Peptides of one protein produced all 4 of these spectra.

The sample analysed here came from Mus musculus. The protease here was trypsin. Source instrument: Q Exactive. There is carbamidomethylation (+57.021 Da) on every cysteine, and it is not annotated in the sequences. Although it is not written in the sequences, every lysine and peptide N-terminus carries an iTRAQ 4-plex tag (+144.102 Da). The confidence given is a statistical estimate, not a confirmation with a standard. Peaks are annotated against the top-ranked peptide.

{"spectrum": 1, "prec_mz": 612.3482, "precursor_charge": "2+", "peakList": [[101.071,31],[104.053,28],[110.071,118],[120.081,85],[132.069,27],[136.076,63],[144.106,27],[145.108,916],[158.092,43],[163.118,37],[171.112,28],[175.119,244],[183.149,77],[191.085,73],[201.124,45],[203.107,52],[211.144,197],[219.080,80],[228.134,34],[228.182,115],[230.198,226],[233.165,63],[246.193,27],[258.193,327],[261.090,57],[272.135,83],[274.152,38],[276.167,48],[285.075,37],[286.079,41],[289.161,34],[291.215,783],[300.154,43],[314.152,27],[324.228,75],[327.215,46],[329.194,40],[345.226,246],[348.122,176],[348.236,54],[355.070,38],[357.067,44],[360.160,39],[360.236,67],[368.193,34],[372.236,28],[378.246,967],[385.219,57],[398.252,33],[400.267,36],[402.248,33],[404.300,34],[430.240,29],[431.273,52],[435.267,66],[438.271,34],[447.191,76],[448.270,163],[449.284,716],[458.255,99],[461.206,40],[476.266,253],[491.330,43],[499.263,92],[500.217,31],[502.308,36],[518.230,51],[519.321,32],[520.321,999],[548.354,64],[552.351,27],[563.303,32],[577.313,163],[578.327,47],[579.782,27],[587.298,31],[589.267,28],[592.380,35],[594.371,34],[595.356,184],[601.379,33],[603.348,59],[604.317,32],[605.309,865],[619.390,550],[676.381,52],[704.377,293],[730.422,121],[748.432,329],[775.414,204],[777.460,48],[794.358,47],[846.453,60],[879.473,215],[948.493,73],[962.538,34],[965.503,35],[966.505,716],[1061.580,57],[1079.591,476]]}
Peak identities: [(104.05, "Imm-M"), (145.11, "tag ion"), (171.11, "int. VA"), (191.09, "int. SM-CO"), (219.08, "int. SM"), (230.20, "a1"), (258.19, "b1"), (261.09, "int. ME"), (291.22, "y1"), (300.15, "int. EVA"), (327.22, "b2-H2O"), (345.23, "b2"), (348.12, "int. SME"), (360.16, "int. MEV"), (360.24, "y2-H2O"), (378.25, "y2"), (431.27, "y3-H2O"), (447.19, "int. SMEV"), (448.27, "a3"), (449.28, "y3"), (458.26, "b3-H2O"), (476.27, "b3"), (502.31, "y4-H2O"), (520.32, "y4"), (577.31, "a4"), (587.30, "b4-H2O"), (601.38, "y5-H2O"), (603.35, "precursor-H2O++"), (605.31, "b4"), (619.39, "y5"), (676.38, "a5"), (704.38, "b5"), (730.42, "y6-H2O"), (748.43, "y6"), (775.41, "b6"), (846.45, "b7"), (879.47, "y7"), (948.49, "y8-H2O"), (966.51, "y8")]
Sequences that fit: {"ISMEVAASK": "99%"}

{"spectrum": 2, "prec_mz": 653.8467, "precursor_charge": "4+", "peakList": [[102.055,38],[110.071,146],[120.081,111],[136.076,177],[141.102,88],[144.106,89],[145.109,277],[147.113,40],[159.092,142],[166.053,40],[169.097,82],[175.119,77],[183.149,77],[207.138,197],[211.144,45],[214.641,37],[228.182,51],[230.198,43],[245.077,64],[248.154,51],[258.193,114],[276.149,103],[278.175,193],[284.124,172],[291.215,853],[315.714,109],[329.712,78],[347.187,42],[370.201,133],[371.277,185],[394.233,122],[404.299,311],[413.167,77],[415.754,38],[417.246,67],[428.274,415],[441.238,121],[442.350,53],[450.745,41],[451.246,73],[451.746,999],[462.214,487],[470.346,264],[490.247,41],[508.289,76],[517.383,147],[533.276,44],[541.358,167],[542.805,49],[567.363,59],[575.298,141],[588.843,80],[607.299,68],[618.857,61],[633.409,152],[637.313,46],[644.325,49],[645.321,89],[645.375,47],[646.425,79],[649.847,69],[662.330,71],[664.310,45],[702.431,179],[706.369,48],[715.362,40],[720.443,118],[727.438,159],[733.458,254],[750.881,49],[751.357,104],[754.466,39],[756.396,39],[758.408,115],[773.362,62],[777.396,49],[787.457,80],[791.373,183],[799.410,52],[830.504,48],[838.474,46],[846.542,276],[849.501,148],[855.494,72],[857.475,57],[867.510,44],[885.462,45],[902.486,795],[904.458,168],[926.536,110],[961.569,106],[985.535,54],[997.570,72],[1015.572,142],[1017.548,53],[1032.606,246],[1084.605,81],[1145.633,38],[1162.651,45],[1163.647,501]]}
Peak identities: [(102.06, "Imm-E"), (110.07, "Imm-H"), (120.08, "Imm-F"), (145.11, "tag ion"), (159.09, "Imm-W"), (214.64, "y2++"), (284.12, "int. PAD"), (291.22, "y1"), (329.71, "b4++"), (394.23, "b5++"), (413.17, "int. PADE"), (428.27, "y2"), (451.75, "b6++"), (508.29, "b7++"), (533.28, "y13+++"), (541.36, "y3"), (542.81, "y8++"), (649.85, "b10++"), (715.36, "y11++"), (727.44, "y4"), (750.88, "y12++"), (787.46, "b5"), (799.41, "y13++"), (838.47, "y5-NH3"), (855.49, "y5"), (885.46, "b6-NH3"), (902.49, "b6"), (904.46, "y15-H2O++"), (926.54, "y6"), (997.57, "y7"), (1015.57, "b7"), (1084.61, "y8")]
Sequences that fit: {"RFPLEDIPADETSAAQWLHK": "99%"}

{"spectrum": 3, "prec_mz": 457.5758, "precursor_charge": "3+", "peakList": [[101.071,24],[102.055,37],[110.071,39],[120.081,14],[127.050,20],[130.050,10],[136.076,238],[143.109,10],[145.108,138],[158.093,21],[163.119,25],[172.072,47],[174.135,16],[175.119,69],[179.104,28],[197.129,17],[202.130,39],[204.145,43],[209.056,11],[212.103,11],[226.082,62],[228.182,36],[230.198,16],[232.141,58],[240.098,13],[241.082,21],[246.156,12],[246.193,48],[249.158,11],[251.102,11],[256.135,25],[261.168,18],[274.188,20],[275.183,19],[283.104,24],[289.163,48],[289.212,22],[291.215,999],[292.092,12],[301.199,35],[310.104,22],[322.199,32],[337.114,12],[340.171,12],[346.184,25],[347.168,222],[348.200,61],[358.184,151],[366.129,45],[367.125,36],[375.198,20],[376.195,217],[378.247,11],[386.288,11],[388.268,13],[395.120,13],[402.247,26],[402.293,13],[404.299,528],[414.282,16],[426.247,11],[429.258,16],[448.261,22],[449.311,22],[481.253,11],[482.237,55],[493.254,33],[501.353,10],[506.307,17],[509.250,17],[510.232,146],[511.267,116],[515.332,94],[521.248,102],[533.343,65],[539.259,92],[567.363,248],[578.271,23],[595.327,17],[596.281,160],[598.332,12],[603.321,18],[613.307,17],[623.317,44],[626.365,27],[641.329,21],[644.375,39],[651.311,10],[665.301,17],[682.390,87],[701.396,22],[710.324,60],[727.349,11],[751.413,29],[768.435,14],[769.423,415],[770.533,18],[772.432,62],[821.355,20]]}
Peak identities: [(101.07, "Imm-Q"), (102.06, "Imm-E"), (136.08, "Imm-Y"), (145.11, "tag ion"), (172.07, "int. GN"), (174.14, "a1"), (202.13, "b1"), (251.10, "int. SY"), (261.17, "a2"), (274.19, "y1-NH3"), (289.16, "b2"), (291.22, "y1"), (322.20, "y4-H2O++"), (348.20, "a3"), (358.18, "b3-H2O"), (376.20, "b3"), (386.29, "y2-H2O"), (404.30, "y2"), (511.27, "a4"), (515.33, "y3-H2O"), (521.25, "b4-H2O"), (533.34, "y3"), (539.26, "b4"), (578.27, "b5-H2O"), (596.28, "b5"), (644.38, "y4-NH3"), (710.32, "b6"), (821.36, "b7-NH3")]
Sequences that fit: {"GSSYGNQELK": "99%"}

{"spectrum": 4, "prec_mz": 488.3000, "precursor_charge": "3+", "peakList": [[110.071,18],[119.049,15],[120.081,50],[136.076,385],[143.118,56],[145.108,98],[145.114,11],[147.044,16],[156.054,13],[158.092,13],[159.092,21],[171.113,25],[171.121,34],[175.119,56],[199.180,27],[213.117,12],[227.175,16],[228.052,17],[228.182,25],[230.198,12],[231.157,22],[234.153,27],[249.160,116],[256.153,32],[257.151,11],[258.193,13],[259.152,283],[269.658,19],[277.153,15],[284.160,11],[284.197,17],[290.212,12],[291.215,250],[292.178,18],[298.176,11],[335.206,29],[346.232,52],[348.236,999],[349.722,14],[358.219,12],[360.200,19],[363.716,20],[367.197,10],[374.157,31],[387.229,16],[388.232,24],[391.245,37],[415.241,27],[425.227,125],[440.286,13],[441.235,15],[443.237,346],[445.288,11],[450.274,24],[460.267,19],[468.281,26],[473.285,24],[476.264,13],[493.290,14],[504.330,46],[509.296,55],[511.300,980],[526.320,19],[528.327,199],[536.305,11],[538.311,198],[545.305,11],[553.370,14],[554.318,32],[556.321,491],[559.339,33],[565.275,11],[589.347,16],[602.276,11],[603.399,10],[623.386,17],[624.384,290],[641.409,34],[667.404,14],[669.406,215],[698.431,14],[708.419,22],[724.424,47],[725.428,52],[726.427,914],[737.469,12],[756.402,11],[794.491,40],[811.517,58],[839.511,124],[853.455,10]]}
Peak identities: [(136.08, "Imm-Y"), (143.12, "int. LG-CO"), (145.11, "tag ion"), (171.11, "int. LG"), (199.18, "int. LL-CO"), (227.18, "int. LL"), (231.16, "a1"), (249.16, "int. LY-CO"), (256.15, "y3++"), (259.15, "b1"), (277.15, "int. LY"), (284.20, "int. LLG"), (291.22, "y1"), (298.18, "int. PSL"), (348.24, "y2"), (415.24, "a3"), (425.23, "b3-H2O"), (443.24, "b3"), (468.28, "int. PSLLG"), (493.29, "y3-H2O"), (511.30, "y3"), (528.33, "a4"), (538.31, "b4-H2O"), (556.32, "b4"), (624.38, "y4"), (641.41, "a5"), (669.41, "b5"), (698.43, "a6"), (708.42, "b6-H2O"), (726.43, "b6"), (737.47, "y5"), (794.49, "y6"), (811.52, "a7"), (839.51, "b7")]
Sequences that fit: {"NPSLLGILYGK": "99%"}

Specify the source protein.
1-acyl-sn-glycerol-3-phosphate acyltransferase gamma (Agpat3, Q9D517).

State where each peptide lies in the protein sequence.
ISMEVAASK (187-195), NPSLLGILYGK (237-247), RFPLEDIPADETSAAQWLHK (257-276), GSSYGNQELK (364-373).

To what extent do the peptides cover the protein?
They account for 50 of the protein's 376 residues (13%).